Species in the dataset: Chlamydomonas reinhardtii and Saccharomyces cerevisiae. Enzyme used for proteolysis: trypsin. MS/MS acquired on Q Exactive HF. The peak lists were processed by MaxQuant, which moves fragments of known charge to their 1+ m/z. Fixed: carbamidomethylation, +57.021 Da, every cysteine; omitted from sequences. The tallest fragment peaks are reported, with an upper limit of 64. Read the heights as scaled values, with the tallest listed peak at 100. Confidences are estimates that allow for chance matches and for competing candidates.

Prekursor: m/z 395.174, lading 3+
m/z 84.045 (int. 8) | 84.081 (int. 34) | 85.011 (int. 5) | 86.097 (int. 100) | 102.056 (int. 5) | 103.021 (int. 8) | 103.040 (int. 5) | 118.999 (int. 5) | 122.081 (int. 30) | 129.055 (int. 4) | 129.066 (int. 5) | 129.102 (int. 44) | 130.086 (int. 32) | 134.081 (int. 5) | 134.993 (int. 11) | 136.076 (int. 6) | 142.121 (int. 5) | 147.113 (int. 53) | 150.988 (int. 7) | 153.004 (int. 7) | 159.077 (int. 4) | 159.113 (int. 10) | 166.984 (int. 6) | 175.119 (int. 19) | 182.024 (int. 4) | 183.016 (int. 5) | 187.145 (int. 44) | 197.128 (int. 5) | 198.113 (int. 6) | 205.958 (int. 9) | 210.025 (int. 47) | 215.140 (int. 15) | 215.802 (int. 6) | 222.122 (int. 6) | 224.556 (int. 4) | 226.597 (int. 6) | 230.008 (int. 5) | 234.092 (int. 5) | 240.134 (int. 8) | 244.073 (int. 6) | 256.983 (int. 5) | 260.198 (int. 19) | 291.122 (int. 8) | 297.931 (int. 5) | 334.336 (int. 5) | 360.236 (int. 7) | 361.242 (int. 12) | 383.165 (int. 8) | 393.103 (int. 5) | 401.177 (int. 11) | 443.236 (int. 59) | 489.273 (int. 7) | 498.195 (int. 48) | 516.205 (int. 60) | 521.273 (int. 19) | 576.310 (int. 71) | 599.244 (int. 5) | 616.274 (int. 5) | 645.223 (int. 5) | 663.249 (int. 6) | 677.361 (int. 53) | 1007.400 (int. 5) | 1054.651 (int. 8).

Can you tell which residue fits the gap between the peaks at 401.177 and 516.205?
The peaks are 115.028 apart, matching aspartate (D) with residue mass 115.027.

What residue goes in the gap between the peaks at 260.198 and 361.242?
Delta = 101.044; match: threonine (T) (residue mass 101.048).

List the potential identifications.
  ERDDM[Oxidation]CTLK | 99%

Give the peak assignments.
mz,ion
84.045,Imm-E-H2O
84.081,Imm-K-NH3
86.097,Imm-L/I
102.056,a1
129.102,y1-H2O
130.086,y1-NH3
147.113,y1
260.198,y2
361.242,y3
383.165,b3-H2O
401.177,b3
498.195,b4-H2O
516.205,b4
521.273,y4
599.244,b5-CH4SO
645.223,b5-H2O
663.249,b5

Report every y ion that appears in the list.
y1, y2, y3 and y4.

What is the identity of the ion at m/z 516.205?
The ion at m/z 516.205 is b4, corresponding to the first 4 residues (ERDD), charge 1+.